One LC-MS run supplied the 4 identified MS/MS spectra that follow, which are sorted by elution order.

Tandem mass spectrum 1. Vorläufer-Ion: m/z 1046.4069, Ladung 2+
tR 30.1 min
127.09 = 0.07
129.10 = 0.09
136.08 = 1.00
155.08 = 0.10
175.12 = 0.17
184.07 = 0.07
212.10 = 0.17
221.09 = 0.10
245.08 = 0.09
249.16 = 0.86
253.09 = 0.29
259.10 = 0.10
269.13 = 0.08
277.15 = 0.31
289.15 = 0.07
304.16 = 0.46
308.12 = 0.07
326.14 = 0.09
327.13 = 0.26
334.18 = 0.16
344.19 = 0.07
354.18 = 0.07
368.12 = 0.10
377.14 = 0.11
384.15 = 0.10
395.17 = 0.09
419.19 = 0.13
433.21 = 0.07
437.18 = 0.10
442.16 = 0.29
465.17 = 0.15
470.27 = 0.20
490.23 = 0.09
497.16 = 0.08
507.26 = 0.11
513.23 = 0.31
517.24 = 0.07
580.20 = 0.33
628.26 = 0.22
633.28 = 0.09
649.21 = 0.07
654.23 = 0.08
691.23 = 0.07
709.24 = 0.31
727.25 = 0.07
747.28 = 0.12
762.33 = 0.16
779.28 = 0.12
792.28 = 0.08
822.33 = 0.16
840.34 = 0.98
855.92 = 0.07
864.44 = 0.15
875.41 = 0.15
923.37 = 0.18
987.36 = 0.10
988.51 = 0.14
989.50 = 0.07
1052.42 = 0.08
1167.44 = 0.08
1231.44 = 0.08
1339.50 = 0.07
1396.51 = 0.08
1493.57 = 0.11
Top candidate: LYGSGGPGGDDEM[+15.9949]PDDHDEL
Match confidence: good
Theoretical neutral mass: 2090.8011 Da | Precursor error: -0.9 ppm | Cleavages seen: 8 of 19 | Residues whose order the peaks leave open: L1-Y2, S4-G6, P7-D10, D11-E12, P14-D15, H17-L20
Annotated peaks:
127.09 = 0.07 "unassigned"
129.10 = 0.09 "unassigned"
136.08 = 1.00 "Imm-Y"
155.08 = 0.10 "unassigned"
175.12 = 0.17 "unassigned"
184.07 = 0.07 "unassigned"
212.10 = 0.17 "internal GGP"
221.09 = 0.10 "unassigned"
245.08 = 0.09 "unassigned"
249.16 = 0.86 "a2+"
253.09 = 0.29 "unassigned"
259.10 = 0.10 "internal GSGG"
269.13 = 0.08 "internal GGPG"
277.15 = 0.31 "b2+"
289.15 = 0.07 "unassigned"
304.16 = 0.46 "unassigned"
308.12 = 0.07 "internal YGS"
326.14 = 0.09 "unassigned"
327.13 = 0.26 "internal PGGD"
334.18 = 0.16 "b3+"
344.19 = 0.07 "unassigned"
354.18 = 0.07 "unassigned"
368.12 = 0.10 "internal DDH"
377.14 = 0.11 "unassigned"
384.15 = 0.10 "unassigned"
395.17 = 0.09 "unassigned"
419.19 = 0.13 "unassigned"
433.21 = 0.07 "unassigned"
437.18 = 0.10 "unassigned"
442.16 = 0.29 "internal PGGDD"
465.17 = 0.15 "internal PDDH"
470.27 = 0.20 "unassigned"
490.23 = 0.09 "unassigned"
497.16 = 0.08 "internal DHDE"
507.26 = 0.11 "unassigned"
513.23 = 0.31 "y4+"
517.24 = 0.07 "b6-H2O+"
580.20 = 0.33 "internal PDDHD"
628.26 = 0.22 "y5+"
633.28 = 0.09 "unassigned"
649.21 = 0.07 "unassigned"
654.23 = 0.08 "unassigned"
691.23 = 0.07 "unassigned"
709.24 = 0.31 "internal PDDHDE"
727.25 = 0.07 "unassigned"
747.28 = 0.12 "y14-CH4SO++"
762.33 = 0.16 "unassigned"
779.28 = 0.12 "y14++"
792.28 = 0.08 "unassigned"
822.33 = 0.16 "y7-H2O+"
840.34 = 0.98 "y7+"
855.92 = 0.07 "unassigned"
864.44 = 0.15 "unassigned"
875.41 = 0.15 "unassigned"
923.37 = 0.18 "y8-CH4SO+"
987.36 = 0.10 "y8+"
988.51 = 0.14 "unassigned"
989.50 = 0.07 "unassigned"
1052.42 = 0.08 "y9-CH4SO+"
1167.44 = 0.08 "y10-CH4SO+"
1231.44 = 0.08 "y10+"
1339.50 = 0.07 "y12-CH4SO+"
1396.51 = 0.08 "y13-CH4SO+"
1493.57 = 0.11 "y14-CH4SO+"

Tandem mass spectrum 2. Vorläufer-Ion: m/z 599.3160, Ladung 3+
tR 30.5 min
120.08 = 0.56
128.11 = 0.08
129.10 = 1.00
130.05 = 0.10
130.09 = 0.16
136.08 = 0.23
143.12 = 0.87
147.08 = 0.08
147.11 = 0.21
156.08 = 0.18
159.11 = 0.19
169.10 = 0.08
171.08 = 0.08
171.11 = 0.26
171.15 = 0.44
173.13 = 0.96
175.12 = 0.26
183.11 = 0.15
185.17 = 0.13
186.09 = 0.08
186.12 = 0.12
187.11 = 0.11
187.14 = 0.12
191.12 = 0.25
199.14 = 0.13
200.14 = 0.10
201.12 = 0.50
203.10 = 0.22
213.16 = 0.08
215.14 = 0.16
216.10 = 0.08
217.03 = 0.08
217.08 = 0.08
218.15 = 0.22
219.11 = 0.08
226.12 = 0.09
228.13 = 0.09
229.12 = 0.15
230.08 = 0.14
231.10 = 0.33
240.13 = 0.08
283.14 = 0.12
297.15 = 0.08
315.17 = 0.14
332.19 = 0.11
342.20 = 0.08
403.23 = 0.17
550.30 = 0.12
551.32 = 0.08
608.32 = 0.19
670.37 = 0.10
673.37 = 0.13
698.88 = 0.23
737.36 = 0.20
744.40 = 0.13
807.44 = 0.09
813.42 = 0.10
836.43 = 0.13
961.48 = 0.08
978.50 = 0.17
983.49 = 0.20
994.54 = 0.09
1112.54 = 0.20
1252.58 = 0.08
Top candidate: AVNDGPAAVREALEANAK
Match confidence: good
Theoretical neutral mass: 1794.9224 Da | Precursor error: +2.1 ppm | Cleavages seen: 7 of 17 | Residues whose order the peaks leave open: A1-V2, N3-D4, P6-E14
Annotated peaks:
120.08 = 0.56 "unassigned"
128.11 = 0.08 "unassigned"
129.10 = 1.00 "y1-H2O+"
130.05 = 0.10 "unassigned"
130.09 = 0.16 "y1-NH3+"
136.08 = 0.23 "unassigned"
143.12 = 0.87 "a2+"
147.08 = 0.08 "unassigned"
147.11 = 0.21 "y1+"
156.08 = 0.18 "unassigned"
159.11 = 0.19 "unassigned"
169.10 = 0.08 "unassigned"
171.08 = 0.08 "unassigned"
171.11 = 0.26 "b2+"
171.15 = 0.44 "unassigned"
173.13 = 0.96 "unassigned"
175.12 = 0.26 "unassigned"
183.11 = 0.15 "unassigned"
185.17 = 0.13 "unassigned"
186.09 = 0.08 "unassigned"
186.12 = 0.12 "unassigned"
187.11 = 0.11 "unassigned"
187.14 = 0.12 "unassigned"
191.12 = 0.25 "unassigned"
199.14 = 0.13 "unassigned"
200.14 = 0.10 "y2-H2O+"
201.12 = 0.50 "y2-NH3+"
203.10 = 0.22 "unassigned"
213.16 = 0.08 "unassigned"
215.14 = 0.16 "unassigned"
216.10 = 0.08 "unassigned"
217.03 = 0.08 "unassigned"
217.08 = 0.08 "unassigned"
218.15 = 0.22 "y2+"
219.11 = 0.08 "unassigned"
226.12 = 0.09 "internal GPA"
228.13 = 0.09 "unassigned"
229.12 = 0.15 "unassigned"
230.08 = 0.14 "unassigned"
231.10 = 0.33 "unassigned"
240.13 = 0.08 "internal PAA"
283.14 = 0.12 "unassigned"
297.15 = 0.08 "internal GPAA"
315.17 = 0.14 "y3-NH3+"
332.19 = 0.11 "y3+"
342.20 = 0.08 "unassigned"
403.23 = 0.17 "y4+"
550.30 = 0.12 "unassigned"
551.32 = 0.08 "unassigned"
608.32 = 0.19 "unassigned"
670.37 = 0.10 "y13++"
673.37 = 0.13 "unassigned"
698.88 = 0.23 "y14++"
737.36 = 0.20 "unassigned"
744.40 = 0.13 "unassigned"
807.44 = 0.09 "unassigned"
813.42 = 0.10 "y16++"
836.43 = 0.13 "unassigned"
961.48 = 0.08 "unassigned"
978.50 = 0.17 "unassigned"
983.49 = 0.20 "unassigned"
994.54 = 0.09 "unassigned"
1112.54 = 0.20 "unassigned"
1252.58 = 0.08 "unassigned"

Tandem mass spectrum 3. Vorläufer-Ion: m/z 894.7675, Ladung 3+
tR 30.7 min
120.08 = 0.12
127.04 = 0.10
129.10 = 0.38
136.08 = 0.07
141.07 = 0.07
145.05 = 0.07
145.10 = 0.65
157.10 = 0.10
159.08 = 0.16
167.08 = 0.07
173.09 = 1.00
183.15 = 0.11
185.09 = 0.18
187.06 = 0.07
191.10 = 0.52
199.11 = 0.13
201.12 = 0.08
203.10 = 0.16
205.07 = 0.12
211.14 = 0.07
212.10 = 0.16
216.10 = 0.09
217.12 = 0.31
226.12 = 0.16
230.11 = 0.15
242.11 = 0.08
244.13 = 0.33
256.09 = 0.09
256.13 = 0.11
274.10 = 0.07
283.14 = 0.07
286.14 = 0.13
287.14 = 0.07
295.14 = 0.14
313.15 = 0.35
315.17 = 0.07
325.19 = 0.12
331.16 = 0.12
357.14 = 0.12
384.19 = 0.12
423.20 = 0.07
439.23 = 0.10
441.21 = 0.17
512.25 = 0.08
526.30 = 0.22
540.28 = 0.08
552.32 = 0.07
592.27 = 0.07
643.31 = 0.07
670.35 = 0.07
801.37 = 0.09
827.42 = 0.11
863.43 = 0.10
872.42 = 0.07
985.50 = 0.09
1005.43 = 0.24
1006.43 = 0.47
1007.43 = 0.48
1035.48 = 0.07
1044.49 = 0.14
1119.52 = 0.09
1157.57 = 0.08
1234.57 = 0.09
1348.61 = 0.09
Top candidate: TAASAGVENKDLAQGGDSKFSALGDTTA
Match confidence: good
Theoretical neutral mass: 2681.2780 Da | Precursor error: +1.0 ppm | Cleavages seen: 7 of 27 | Residues whose order the peaks leave open: T1-A2, A5-N9, K10-D11, A13-T26, T27-A28
Annotated peaks:
120.08 = 0.12 "Imm-F"
127.04 = 0.10 "unassigned"
129.10 = 0.38 "unassigned"
136.08 = 0.07 "unassigned"
141.07 = 0.07 "unassigned"
145.05 = 0.07 "unassigned"
145.10 = 0.65 "a2+"
157.10 = 0.10 "unassigned"
159.08 = 0.16 "unassigned"
167.08 = 0.07 "unassigned"
173.09 = 1.00 "b2+"
183.15 = 0.11 "unassigned"
185.09 = 0.18 "unassigned"
187.06 = 0.07 "unassigned"
191.10 = 0.52 "y2+"
199.11 = 0.13 "unassigned"
201.12 = 0.08 "unassigned"
203.10 = 0.16 "unassigned"
205.07 = 0.12 "unassigned"
211.14 = 0.07 "unassigned"
212.10 = 0.16 "internal AAS-H2O"
216.10 = 0.09 "internal SAG"
217.12 = 0.31 "unassigned"
226.12 = 0.16 "b3-H2O+"
230.11 = 0.15 "internal AAS"
242.11 = 0.08 "unassigned"
244.13 = 0.33 "b3+"
256.09 = 0.09 "internal GDT-H2O"
256.13 = 0.11 "unassigned"
274.10 = 0.07 "internal GDT"
283.14 = 0.07 "unassigned"
286.14 = 0.13 "internal GVE"
287.14 = 0.07 "internal ASAG"
295.14 = 0.14 "unassigned"
313.15 = 0.35 "b4-H2O+"
315.17 = 0.07 "internal SAGV"
325.19 = 0.12 "unassigned"
331.16 = 0.12 "b4+"
357.14 = 0.12 "unassigned"
384.19 = 0.12 "b5-H2O+"
423.20 = 0.07 "unassigned"
439.23 = 0.10 "unassigned"
441.21 = 0.17 "b6-H2O+"
512.25 = 0.08 "unassigned"
526.30 = 0.22 "unassigned"
540.28 = 0.08 "b7-H2O+"
552.32 = 0.07 "unassigned"
592.27 = 0.07 "unassigned"
643.31 = 0.07 "unassigned"
670.35 = 0.07 "unassigned"
801.37 = 0.09 "b9+"
827.42 = 0.11 "unassigned"
863.43 = 0.10 "unassigned"
872.42 = 0.07 "unassigned"
985.50 = 0.09 "unassigned"
1005.43 = 0.24 "unassigned"
1006.43 = 0.47 "unassigned"
1007.43 = 0.48 "unassigned"
1035.48 = 0.07 "unassigned"
1044.49 = 0.14 "b11+"
1119.52 = 0.09 "unassigned"
1157.57 = 0.08 "b12+"
1234.57 = 0.09 "unassigned"
1348.61 = 0.09 "unassigned"

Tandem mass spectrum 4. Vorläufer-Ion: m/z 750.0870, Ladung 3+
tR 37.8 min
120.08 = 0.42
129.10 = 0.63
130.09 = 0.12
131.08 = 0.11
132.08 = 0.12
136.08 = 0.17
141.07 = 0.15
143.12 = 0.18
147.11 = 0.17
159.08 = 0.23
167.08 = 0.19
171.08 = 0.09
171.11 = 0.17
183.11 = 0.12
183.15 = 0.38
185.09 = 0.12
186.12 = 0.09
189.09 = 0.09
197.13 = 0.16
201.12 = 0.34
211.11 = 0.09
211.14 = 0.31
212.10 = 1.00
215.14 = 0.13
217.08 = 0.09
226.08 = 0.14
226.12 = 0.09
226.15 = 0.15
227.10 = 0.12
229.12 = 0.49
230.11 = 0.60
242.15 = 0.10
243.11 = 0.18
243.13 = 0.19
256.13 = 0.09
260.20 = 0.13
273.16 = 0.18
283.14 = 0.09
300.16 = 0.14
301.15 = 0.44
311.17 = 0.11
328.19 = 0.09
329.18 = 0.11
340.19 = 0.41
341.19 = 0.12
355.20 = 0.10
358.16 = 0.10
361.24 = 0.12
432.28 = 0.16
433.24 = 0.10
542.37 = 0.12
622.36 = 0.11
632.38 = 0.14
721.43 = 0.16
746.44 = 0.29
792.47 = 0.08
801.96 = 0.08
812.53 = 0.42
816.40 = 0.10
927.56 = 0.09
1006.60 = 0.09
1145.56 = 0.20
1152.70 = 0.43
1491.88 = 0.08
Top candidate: ASAAVEVEPIEPKDPALVATIK
Match confidence: firm
Theoretical neutral mass: 2247.2362 Da | Precursor error: +1.3 ppm | Cleavages seen: 11 of 21 | Residues whose order the peaks leave open: A1-S2, V5-E8, P9-E11, P12-K13, P15-V18
Annotated peaks:
120.08 = 0.42 "unassigned"
129.10 = 0.63 "y1-H2O+"
130.09 = 0.12 "y1-NH3+"
131.08 = 0.11 "a2+"
132.08 = 0.12 "unassigned"
136.08 = 0.17 "unassigned"
141.07 = 0.15 "b2-H2O+"
143.12 = 0.18 "unassigned"
147.11 = 0.17 "y1+"
159.08 = 0.23 "b2+"
167.08 = 0.19 "unassigned"
171.08 = 0.09 "unassigned"
171.11 = 0.17 "unassigned"
183.11 = 0.12 "unassigned"
183.15 = 0.38 "unassigned"
185.09 = 0.12 "unassigned"
186.12 = 0.09 "unassigned"
189.09 = 0.09 "unassigned"
197.13 = 0.16 "unassigned"
201.12 = 0.34 "unassigned"
211.11 = 0.09 "unassigned"
211.14 = 0.31 "unassigned"
212.10 = 1.00 "b3-H2O+"
215.14 = 0.13 "unassigned"
217.08 = 0.09 "unassigned"
226.08 = 0.14 "unassigned"
226.12 = 0.09 "unassigned"
226.15 = 0.15 "unassigned"
227.10 = 0.12 "unassigned"
229.12 = 0.49 "unassigned"
230.11 = 0.60 "b3+"
242.15 = 0.10 "internal AAV"
243.11 = 0.18 "unassigned"
243.13 = 0.19 "unassigned"
256.13 = 0.09 "unassigned"
260.20 = 0.13 "y2+"
273.16 = 0.18 "a4+"
283.14 = 0.09 "b4-H2O+"
300.16 = 0.14 "internal AVE"
301.15 = 0.44 "b4+"
311.17 = 0.11 "unassigned"
328.19 = 0.09 "internal VEV"
329.18 = 0.11 "internal SAAV"
340.19 = 0.41 "internal EPI"
341.19 = 0.12 "unassigned"
355.20 = 0.10 "internal EPK"
358.16 = 0.10 "internal EVE"
361.24 = 0.12 "y3+"
432.28 = 0.16 "y4+"
433.24 = 0.10 "unassigned"
542.37 = 0.12 "unassigned"
622.36 = 0.11 "internal PKDPAL"
632.38 = 0.14 "y12-H2O++"
721.43 = 0.16 "unassigned"
746.44 = 0.29 "y14++"
792.47 = 0.08 "unassigned"
801.96 = 0.08 "y15-H2O++"
812.53 = 0.42 "y8+"
816.40 = 0.10 "unassigned"
927.56 = 0.09 "y9+"
1006.60 = 0.09 "unassigned"
1145.56 = 0.20 "unassigned"
1152.70 = 0.43 "y11+"
1491.88 = 0.08 "y14+"

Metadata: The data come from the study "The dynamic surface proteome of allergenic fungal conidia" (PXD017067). Sample details: organism: Alternaria alternata; material: resting conidia. Peptides were generated by digestion with trypsin. Instrument for these spectra: Q Exactive.